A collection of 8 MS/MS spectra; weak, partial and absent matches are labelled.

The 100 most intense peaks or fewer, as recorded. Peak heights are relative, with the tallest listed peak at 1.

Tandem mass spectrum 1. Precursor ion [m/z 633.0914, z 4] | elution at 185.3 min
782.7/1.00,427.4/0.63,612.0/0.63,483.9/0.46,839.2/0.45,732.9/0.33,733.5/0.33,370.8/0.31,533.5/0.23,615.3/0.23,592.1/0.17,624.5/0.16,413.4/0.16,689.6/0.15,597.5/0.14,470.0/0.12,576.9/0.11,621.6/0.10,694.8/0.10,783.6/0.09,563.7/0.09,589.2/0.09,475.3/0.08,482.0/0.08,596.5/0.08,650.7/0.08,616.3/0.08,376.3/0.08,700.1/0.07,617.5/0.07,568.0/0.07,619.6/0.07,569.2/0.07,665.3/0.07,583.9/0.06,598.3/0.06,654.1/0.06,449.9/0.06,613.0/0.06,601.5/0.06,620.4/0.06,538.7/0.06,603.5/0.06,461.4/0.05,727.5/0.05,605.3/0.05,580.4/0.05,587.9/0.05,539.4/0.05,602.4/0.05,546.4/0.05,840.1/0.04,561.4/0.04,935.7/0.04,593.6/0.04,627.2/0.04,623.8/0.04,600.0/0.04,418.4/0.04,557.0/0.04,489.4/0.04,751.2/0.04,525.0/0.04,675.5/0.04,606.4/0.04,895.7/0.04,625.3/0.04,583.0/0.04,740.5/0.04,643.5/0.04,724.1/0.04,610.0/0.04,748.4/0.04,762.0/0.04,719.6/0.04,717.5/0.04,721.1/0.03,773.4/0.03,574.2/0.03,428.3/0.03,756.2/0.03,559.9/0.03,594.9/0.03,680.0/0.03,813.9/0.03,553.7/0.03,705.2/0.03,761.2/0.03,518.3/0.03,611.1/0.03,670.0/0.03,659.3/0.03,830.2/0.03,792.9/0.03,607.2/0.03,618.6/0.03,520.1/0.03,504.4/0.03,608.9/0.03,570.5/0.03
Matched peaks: b5++ = 370.8; b6++ = 427.4; b7++ = 483.9; b8++ = 533.5; b9++ = 576.9; y8++ = 596.5; y14+++ = 597.5; y10++ = 689.6; y11++ = 732.9; y12++ = 782.7; y13++ = 839.2
Best hit: (+229.16)-SHDGNLLVSADDFGK(+229.16)VHLF
Estimated confidence: 99%
Backbone bonds with an ion: 6 of 18
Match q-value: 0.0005

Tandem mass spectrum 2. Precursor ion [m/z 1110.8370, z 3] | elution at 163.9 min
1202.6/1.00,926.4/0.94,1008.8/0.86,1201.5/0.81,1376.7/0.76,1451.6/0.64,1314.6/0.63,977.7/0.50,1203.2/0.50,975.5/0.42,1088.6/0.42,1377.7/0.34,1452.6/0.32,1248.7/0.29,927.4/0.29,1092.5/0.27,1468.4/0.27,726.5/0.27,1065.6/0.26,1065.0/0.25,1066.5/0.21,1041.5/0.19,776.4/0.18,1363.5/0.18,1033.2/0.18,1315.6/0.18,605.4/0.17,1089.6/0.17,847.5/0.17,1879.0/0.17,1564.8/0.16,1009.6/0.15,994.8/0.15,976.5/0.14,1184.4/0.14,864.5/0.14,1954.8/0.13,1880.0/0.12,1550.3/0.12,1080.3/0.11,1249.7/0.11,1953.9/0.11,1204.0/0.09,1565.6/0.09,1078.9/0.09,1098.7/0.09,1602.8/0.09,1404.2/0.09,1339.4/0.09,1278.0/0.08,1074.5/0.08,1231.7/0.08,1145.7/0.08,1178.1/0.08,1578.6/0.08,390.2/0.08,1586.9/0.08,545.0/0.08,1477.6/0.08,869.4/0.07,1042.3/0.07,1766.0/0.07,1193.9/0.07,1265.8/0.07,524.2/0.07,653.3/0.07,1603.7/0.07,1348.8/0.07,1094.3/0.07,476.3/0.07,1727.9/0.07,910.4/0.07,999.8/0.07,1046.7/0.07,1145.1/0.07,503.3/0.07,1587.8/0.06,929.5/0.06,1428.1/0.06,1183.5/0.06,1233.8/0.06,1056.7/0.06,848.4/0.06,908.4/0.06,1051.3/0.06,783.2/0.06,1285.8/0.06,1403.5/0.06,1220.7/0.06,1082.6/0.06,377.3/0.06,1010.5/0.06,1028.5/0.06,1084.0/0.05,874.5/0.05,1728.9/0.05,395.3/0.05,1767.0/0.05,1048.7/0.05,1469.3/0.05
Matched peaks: b1 = 377.3; y3 = 395.3; b2 = 476.3; y4 = 524.2; b3 = 605.4; y5 = 653.3; y12++ = 726.5; b5 = 776.4; b6 = 847.5; b6 isotope = 848.4; y14++ = 864.5; y7 = 869.4; b13-H2O++ = 874.5; y8-H2O = 908.4; y8 = 926.4; y8 isotope = 927.4; b7 = 975.5; b7 isotope = 976.5; y16++ = 977.7; b15++ = 1008.8; y9 = 1041.5; y9 isotope = 1042.3; b16++ = 1065.0; b8 = 1088.6; b8 isotope = 1089.6; b17++ = 1145.1; y19++ = 1178.1; y10-H2O = 1183.5; y10-NH3 = 1184.4; y10 = 1201.5; b18++ = 1202.6; a9 = 1220.7; b9 = 1248.7; b9 isotope = 1249.7; b20-H2O++ = 1265.8; y21++ = 1278.0; y11 = 1314.6; y11 isotope = 1315.6; b21++ = 1339.4; y23++ = 1363.5; b10 = 1376.7; b10 isotope = 1377.7; y12 = 1451.6; y12 isotope = 1452.6; b23++ = 1468.4; y25++ = 1477.6; y13 = 1564.8; y13 isotope = 1565.6; b12 = 1602.8; b12 isotope = 1603.7; y14 = 1727.9; y14 isotope = 1728.9; b13 = 1766.0; b13 isotope = 1767.0; b14 = 1879.0; b14 isotope = 1880.0; y16 = 1953.9; y16 isotope = 1954.8
Best hit: (+229.16)-FVEGNAQLC(+57.02)QPEYIHIC(+57.02)DGSEEEYGR with an M+1 precursor
Estimated confidence: 95%
Backbone bonds with an ion: 20 of 25
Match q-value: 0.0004

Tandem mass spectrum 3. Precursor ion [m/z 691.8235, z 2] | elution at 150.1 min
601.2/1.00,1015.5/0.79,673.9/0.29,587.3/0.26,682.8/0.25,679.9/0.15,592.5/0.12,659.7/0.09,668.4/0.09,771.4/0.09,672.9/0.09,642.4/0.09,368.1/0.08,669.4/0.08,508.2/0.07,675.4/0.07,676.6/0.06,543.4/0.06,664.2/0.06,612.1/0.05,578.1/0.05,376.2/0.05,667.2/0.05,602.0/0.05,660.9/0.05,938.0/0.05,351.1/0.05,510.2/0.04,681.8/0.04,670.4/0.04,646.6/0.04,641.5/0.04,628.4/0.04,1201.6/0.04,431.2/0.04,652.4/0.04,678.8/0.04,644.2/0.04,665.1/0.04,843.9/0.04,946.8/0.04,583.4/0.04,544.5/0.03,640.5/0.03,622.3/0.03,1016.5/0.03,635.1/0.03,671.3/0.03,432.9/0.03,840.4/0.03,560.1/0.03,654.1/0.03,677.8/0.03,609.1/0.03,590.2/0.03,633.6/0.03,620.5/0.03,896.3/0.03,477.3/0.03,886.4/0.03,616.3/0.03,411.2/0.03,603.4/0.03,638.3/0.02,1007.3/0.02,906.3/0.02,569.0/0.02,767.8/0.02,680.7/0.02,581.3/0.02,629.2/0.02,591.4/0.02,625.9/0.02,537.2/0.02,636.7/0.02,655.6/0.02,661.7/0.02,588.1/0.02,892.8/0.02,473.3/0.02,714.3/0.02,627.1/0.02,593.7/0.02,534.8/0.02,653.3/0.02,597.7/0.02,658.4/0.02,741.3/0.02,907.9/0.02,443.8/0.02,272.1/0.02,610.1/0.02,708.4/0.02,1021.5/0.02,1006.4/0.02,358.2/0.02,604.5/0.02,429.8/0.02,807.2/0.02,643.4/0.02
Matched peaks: y2 = 368.1; b3 = 543.4; b4 = 642.4; b4 isotope = 643.4; precursor-H2O++ = 682.8; y5 = 741.3; b5 = 771.4; y6 = 840.4; b6 = 886.4; b7 = 1015.5; b7 isotope = 1016.5; b8 = 1201.6
Best hit: (+229.16)-QGQVEDEWY
Estimated confidence: 99%
Backbone bonds with an ion: 6 of 8
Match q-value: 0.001

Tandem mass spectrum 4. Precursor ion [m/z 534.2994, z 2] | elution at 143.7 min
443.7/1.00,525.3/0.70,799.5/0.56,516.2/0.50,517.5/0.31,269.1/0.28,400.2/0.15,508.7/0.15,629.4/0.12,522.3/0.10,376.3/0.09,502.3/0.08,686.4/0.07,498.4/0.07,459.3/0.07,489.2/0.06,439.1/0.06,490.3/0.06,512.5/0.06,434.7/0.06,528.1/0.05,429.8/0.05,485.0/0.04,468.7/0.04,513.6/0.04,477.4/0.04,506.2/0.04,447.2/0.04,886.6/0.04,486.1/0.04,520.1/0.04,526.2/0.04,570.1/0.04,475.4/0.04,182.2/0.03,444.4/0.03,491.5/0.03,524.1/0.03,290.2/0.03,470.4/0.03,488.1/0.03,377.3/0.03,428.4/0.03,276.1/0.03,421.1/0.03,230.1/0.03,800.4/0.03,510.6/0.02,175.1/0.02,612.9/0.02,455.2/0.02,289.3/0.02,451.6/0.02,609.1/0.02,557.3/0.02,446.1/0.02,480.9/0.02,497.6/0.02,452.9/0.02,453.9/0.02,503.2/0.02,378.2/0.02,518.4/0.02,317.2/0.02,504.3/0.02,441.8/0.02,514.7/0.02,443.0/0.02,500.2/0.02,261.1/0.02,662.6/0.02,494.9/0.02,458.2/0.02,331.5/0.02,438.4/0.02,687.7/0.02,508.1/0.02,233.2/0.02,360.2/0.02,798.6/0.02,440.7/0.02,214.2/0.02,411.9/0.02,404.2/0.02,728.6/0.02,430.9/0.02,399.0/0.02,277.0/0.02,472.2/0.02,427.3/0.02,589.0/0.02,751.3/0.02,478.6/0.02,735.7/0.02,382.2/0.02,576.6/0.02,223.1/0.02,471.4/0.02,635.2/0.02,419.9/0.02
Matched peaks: y1 = 182.2; y2 = 269.1; b3 = 459.3; a4 = 502.3; precursor-H2O++ = 525.3; b5 = 629.4; b6 = 686.4; b7 = 799.5; b7 isotope = 800.4; b8 = 886.6
Best hit: (+229.16)-ASAAVGLSY
Estimated confidence: 95%
Backbone bonds with an ion: 5 of 8
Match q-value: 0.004

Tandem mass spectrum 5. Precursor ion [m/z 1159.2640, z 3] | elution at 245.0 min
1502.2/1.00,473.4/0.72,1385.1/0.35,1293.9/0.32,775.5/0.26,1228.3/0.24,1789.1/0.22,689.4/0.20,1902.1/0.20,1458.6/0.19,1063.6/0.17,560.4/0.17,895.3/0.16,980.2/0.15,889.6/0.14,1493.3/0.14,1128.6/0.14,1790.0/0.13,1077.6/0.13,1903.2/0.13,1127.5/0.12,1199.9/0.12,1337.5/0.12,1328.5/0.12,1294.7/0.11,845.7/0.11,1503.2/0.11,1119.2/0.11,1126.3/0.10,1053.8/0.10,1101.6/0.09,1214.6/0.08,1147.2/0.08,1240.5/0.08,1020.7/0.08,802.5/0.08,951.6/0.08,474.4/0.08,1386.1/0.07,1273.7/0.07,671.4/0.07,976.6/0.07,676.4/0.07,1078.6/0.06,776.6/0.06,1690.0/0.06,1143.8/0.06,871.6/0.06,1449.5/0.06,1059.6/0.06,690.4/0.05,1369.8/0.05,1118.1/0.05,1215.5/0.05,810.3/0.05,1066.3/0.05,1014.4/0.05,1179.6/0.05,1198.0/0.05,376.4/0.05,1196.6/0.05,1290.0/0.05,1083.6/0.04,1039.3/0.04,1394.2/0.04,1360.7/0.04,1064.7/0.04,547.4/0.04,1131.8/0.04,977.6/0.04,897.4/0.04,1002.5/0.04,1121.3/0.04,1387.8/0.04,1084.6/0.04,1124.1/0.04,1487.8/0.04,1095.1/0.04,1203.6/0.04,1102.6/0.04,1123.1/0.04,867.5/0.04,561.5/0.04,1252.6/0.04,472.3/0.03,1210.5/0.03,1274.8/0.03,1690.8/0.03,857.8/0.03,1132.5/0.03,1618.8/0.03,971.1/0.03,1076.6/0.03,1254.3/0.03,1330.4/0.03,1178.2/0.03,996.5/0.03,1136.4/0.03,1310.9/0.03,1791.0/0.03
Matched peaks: y1 = 376.4; y2 = 473.4; y2 isotope = 474.4; b3 = 547.4; y3 = 560.4; y3 isotope = 561.5; b4 = 676.4; y4 = 689.4; y4 isotope = 690.4; b5 = 775.5; b5 isotope = 776.6; y5 = 802.5; b14++ = 845.7; y6-H2O = 871.6; y6 = 889.6; b15++ = 895.3; b16++ = 951.6; b7 = 976.6; b7 isotope = 977.6; b17++ = 980.2; y7 = 1020.7; b18++ = 1053.8; y8-H2O = 1059.6; b8 = 1063.6; b8 isotope = 1064.7; y8 = 1077.6; y8 isotope = 1078.6; y18++ = 1101.6; b19++ = 1118.1; b20++ = 1199.9; b21++ = 1228.3; b10 = 1273.7; b10 isotope = 1274.8; b22++ = 1293.9; b23++ = 1337.5; y10 = 1369.8; b24-H2O++ = 1385.1; b25++ = 1458.6; b26++ = 1502.2; b13 = 1618.8; b14 = 1690.0; b16 = 1902.1; b16 isotope = 1903.2
Best hit: (+229.16)-GFLEVSNSPLSEEAVLGFEYGMSIESPK(+229.16) with an M+1 precursor
Estimated confidence: 99%
Backbone bonds with an ion: 21 of 27
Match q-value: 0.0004

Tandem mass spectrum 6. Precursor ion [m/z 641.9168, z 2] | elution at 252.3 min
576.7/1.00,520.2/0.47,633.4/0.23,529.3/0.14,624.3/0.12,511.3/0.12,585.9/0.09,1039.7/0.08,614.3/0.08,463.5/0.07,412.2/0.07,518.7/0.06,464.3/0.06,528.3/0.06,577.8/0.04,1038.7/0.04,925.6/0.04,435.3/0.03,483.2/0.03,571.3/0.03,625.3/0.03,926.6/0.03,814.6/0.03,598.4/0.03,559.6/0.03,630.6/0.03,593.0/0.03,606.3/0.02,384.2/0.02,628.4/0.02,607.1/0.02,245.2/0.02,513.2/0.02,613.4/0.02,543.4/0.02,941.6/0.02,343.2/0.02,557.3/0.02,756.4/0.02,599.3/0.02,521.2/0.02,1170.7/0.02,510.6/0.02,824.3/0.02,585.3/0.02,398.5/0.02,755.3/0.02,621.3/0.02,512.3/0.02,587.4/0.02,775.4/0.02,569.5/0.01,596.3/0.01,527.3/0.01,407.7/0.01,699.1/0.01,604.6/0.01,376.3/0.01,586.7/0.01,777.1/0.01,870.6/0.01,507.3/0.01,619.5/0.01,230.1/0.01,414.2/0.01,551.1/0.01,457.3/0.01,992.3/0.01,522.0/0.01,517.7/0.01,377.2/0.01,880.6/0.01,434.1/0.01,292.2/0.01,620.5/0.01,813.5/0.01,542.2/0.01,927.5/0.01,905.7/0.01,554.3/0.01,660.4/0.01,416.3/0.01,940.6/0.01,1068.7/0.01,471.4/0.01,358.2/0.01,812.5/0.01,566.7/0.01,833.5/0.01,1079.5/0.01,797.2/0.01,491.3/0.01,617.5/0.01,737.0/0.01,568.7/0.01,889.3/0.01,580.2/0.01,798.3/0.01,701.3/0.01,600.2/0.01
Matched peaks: y2 = 245.2; b3-NH3 = 511.3; b3-NH3 isotope = 512.3; a4 = 613.4; b4-NH3 = 624.3; b4-NH3 isotope = 625.3; b8 = 925.6; b9 = 1038.7
Best hit: (+229.16)-NLALGGGLLLL
Estimated confidence: 65%

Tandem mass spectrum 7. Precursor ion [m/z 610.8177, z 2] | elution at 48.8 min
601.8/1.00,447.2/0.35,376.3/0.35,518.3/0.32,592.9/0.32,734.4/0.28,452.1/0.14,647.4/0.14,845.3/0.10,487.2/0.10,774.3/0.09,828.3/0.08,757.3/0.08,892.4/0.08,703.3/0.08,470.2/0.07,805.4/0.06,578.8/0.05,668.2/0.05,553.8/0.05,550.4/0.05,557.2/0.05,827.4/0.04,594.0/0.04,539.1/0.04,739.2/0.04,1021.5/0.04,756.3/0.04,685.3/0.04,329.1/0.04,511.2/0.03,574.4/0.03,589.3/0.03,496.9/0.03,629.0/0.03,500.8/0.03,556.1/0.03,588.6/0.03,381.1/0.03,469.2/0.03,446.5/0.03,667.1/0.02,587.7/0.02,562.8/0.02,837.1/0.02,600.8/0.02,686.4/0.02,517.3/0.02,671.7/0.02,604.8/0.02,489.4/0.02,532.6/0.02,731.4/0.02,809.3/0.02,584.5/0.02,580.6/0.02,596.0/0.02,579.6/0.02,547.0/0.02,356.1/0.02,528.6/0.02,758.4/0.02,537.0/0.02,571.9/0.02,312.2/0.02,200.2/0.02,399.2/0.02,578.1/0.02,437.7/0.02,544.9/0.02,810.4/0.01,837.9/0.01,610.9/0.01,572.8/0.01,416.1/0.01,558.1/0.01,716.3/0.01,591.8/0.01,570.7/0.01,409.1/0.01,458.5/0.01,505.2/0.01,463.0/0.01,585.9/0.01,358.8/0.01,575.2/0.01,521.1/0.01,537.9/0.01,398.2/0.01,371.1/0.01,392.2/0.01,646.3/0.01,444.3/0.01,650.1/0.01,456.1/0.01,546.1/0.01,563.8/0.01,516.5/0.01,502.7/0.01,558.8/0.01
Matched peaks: b3 = 329.1; y1 = 376.3; y2 = 447.2; b5-H2O = 469.2; b5-NH3 = 470.2; b5 = 487.2; y8++ = 511.2; y3 = 518.3; b6-NH3 = 557.2; b6-NH3 isotope = 558.1; precursor-H2O++ = 601.8; y4 = 647.4; b7-H2O = 685.3; b7 = 703.3; y5 = 734.4; b8-H2O = 756.3; b8-NH3 = 757.3; b8-NH3 isotope = 758.4; b8 = 774.3; y6 = 805.4; b9-H2O = 827.4; b9-NH3 = 828.3; b9 = 845.3; y7 = 892.4; y8 = 1021.5
Best hit: QAESASEAAK(+229.16)
Estimated confidence: 99%
Backbone bonds with an ion: 8 of 9
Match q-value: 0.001

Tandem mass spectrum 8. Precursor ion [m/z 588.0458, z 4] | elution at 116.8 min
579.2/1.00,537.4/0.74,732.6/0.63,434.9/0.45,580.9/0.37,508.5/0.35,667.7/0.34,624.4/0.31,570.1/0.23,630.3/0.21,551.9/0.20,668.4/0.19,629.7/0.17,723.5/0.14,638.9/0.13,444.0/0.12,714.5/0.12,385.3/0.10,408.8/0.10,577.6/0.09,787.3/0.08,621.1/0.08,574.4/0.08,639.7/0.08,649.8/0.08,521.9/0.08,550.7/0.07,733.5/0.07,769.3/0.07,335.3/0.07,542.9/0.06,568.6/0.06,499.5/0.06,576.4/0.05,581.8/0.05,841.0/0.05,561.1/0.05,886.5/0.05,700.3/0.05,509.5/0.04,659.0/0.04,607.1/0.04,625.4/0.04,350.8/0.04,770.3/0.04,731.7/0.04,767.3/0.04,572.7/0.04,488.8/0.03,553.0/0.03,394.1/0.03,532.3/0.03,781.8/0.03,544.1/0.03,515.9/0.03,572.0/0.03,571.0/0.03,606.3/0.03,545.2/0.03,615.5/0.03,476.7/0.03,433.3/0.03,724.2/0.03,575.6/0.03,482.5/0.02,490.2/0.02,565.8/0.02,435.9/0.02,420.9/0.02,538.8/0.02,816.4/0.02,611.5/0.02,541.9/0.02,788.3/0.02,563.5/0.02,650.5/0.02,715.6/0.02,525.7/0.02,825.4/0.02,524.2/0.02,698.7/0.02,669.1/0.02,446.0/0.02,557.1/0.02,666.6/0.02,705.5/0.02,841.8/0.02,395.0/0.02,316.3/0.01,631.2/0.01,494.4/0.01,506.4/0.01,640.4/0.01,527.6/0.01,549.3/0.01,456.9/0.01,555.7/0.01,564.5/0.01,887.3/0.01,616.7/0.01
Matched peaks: y5++ = 408.8; y2 = 433.3; b9++ = 444.0; b10++ = 508.5; y3 = 532.3; y8++ = 537.4; b11++ = 551.9; y15+++ = 574.4; y9++ = 580.9; y10++ = 624.4; b13++ = 638.9; y11++ or b14++ = 667.7; b7 = 700.3; y12++ = 732.6; b8 = 787.3; b8 isotope = 788.3; b9 = 886.5; b9 isotope = 887.3
Best hit: HTFSGVASVESSSGEAFHVGK(+229.16)
Estimated confidence: 99%
Backbone bonds with an ion: 11 of 20
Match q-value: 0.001

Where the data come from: Sample from Rattus norvegicus. Liver homogenised, or plasma depleted of six abundant proteins; SDS denaturation, TCEP/iodoacetamide, acetone precipitation, trypsin/LysC digest, TMT labelling, high-pH reversed-phase fractionation into 8 fractions; nanoLC C18 75 cm, Orbitrap Fusion Lumos SPS-MS3. Sample conditions: strain: Han Wistar (RjHan:WI); time: 12 weeks on diet; diet: CDAA and CSAA animals mixed in one TMT plex. Digestion was done with trypsin. Run on Orbitrap Fusion Lumos, fragmented with CID. The fragment scans are low resolution (about ±0.5 m/z).